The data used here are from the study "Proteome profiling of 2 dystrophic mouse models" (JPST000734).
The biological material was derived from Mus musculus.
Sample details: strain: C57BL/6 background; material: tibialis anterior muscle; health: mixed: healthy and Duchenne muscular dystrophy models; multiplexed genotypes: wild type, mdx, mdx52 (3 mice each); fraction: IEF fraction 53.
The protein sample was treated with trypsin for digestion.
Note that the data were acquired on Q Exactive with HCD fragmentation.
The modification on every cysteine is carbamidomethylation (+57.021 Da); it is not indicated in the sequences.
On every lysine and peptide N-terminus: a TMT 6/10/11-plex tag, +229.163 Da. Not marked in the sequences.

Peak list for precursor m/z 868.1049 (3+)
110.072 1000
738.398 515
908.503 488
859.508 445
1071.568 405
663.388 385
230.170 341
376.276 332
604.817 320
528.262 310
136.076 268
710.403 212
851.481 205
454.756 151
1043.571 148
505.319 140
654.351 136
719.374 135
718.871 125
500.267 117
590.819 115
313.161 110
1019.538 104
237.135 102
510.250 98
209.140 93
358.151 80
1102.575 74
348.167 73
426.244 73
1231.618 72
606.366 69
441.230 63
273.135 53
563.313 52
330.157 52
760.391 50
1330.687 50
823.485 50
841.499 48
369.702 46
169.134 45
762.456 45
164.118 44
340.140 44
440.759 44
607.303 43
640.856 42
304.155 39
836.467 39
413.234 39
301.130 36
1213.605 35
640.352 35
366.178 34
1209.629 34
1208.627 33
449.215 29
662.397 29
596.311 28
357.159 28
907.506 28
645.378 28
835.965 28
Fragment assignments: y1 = 376.28; y2 = 505.32; y3 = 606.37; y4 = 663.39; y5 = 762.46; y6 = 859.51; y7 = 1019.54; b3 = 441.23; b4 = 528.26; b6 = 738.40; b7 = 851.48; b8 = 908.50; b9 = 1071.57; b10 = 1208.63; b10(2+) = 604.82; b11(2+) = 654.35; b12(2+) = 718.87; y4-H2O = 645.38; y6-H2O = 841.50; y8-CH4SO = 1102.58; y9-CH4SO = 1231.62; y10-CH4SO = 1330.69; b4-H2O = 510.25; b5-H2O = 607.30; a3 = 413.23; a4 = 500.27; a6 = 710.40; a7 = 823.49; a9 = 1043.57; internal-HV-CO = 209.14; internal-HV = 237.14; internal-YH-CO = 273.14; internal-YH = 301.13; internal-HVE-H2O = 348.17; internal-CPV = 357.16; internal-GYH = 358.15; internal-HVE = 366.18; imm H = 110.07; imm Y = 136.08; intact tag = 230.17; b12(2+) 13C = 719.37; b10 13C = 1209.63
Interpretation: N(-17.03)GGSPIIGYHVEM(+15.99)CPVGTEK
Confidence in the match: moderate